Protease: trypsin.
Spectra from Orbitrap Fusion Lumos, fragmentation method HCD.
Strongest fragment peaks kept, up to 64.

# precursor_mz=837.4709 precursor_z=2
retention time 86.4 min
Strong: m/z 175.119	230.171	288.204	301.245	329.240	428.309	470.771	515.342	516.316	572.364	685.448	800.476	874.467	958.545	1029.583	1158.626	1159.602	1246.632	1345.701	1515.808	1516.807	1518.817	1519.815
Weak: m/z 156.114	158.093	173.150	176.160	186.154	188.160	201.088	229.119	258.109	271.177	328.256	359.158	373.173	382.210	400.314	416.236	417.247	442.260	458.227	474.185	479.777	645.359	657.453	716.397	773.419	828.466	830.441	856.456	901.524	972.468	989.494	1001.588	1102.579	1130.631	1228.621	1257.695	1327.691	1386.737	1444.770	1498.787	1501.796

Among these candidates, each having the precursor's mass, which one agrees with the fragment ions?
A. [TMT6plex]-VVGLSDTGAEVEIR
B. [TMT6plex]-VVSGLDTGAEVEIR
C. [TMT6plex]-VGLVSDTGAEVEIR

It's B: [TMT6plex]-VVSGLDTGAEVEIR.

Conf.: very strong, 99%
Ion assignments: y1 +R (175.12), y2 +I (288.20), y3 +E (417.25), y4 +V (516.32), y5 +E (645.36), y6 +A (716.40), y7 +G (773.42), y8 +T (874.47), y9 +D (989.49), y10 +L (1102.58), y11 +G (1159.60), y12 +S (1246.63), y13 +V (1345.70), b1 +[TMT6plex]-V (329.24), b2 +V (428.31), b3 +S (515.34), b4 +G (572.36), b5 +L (685.45), b6 +D (800.48), b7 +T (901.52), b8 +G (958.55), b9 +A (1029.58), b10 +E (1158.63), b11 +V (1257.70), b12 +E (1386.74), y1-NH3 (158.09), y2-NH3 (271.18), y8-H2O (856.46), y9-NH3 (972.47), y12-H2O (1228.62), y13-H2O (1327.69), a1 (301.25), a2 (400.31), a5 (657.45), a9 (1001.59), a10 (1130.63), precursor-H2O++ (828.47), internal AE (201.09), internal LD (229.12), internal GAE (258.11), internal TGAE (359.16), internal SGLD (373.17), tag ion (230.17)